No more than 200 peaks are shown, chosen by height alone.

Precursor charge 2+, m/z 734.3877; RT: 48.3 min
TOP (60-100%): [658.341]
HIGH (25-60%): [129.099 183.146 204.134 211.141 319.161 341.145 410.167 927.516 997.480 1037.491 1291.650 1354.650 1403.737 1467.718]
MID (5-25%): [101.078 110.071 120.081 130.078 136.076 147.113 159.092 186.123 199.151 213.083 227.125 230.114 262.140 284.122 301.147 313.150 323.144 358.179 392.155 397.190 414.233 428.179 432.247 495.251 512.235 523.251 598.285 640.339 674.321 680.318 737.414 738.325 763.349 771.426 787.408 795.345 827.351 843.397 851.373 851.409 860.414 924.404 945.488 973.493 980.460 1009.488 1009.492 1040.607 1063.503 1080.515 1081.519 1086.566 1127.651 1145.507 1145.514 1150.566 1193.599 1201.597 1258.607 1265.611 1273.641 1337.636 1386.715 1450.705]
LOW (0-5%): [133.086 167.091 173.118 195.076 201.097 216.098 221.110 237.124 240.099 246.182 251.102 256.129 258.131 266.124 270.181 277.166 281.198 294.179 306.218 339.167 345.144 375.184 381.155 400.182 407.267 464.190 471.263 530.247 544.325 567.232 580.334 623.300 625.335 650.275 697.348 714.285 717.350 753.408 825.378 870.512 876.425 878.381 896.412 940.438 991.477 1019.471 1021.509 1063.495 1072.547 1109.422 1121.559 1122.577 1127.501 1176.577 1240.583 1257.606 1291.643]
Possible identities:
#1 (+26.02)-EGQSIGVIPEGIDK - good, 85%
PTMs: an acetaldehyde adduct on the N-terminus
Theoretical neutral mass: 1466.7617 Da
Mass error: -0.6 ppm
Cleavages seen: 9 of 13
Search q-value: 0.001
Order not fixed by the main ion series: E1-Q3, P9-E10, G11-I12
Marked peaks: 658.341: y6, 927.516: y9, 410.167: b4-H2O, 341.145: b3, 771.426: y7, 147.113: y1, 432.247: y4, 428.179: b4, 512.235: int. PEGID, 523.251: b5-H2O, 1040.607: y10, 598.285: b6, 262.140: y2, 640.339: y6-H2O, 284.122: int. PEG, 414.233: y4-H2O, 680.318: b7-NH3, 313.150: a3, 400.182: a4, 195.076: b2-H2O, 697.348: b7, 270.181: int. IGV, 753.408: y7-H2O

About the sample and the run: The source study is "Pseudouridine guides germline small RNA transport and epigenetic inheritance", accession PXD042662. The sample was sourced from Arabidopsis thaliana. Conditions of this sample: extract: anti-GFP immunoprecipitation. Cleaved with trypsin. Mass spectrometer used: Orbitrap Exploris 480.